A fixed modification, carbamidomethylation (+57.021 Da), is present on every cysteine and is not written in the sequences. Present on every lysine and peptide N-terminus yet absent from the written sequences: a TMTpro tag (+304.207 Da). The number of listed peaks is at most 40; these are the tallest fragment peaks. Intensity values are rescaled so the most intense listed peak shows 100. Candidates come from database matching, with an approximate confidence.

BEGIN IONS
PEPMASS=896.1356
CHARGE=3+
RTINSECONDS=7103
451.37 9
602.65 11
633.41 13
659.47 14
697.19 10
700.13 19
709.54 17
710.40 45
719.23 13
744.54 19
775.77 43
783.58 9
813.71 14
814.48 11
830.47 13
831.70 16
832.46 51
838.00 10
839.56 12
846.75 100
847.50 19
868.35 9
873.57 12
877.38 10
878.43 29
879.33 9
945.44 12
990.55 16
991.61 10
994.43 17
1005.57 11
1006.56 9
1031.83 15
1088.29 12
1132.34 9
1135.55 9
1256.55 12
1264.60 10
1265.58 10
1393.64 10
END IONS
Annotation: 744.54 = b12++, 873.57 = b6-H2O+, 1031.83 = b17++, 1088.29 = b18++, 1256.55 = y12+
Matches:
- VTSEVALAEILGADLQM(+15.99)LSGDPH, 0.60

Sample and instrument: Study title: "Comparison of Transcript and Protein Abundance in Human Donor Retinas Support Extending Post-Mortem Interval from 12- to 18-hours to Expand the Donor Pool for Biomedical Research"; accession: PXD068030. The sample was sourced from Homo sapiens. Sample conditions: material: retina (macular punch inferior to fovea); mixed in multiplex: post-mortem interval 12 h and 18 h, 7 donors; fraction: high pH fraction 25% acetonitrile. Proteins were subjected to digestion with trypsin. The peptide ions were fragmented by CID; the mass spectrometer was Orbitrap Eclipse. Fragment tolerance: 0.5 m/z.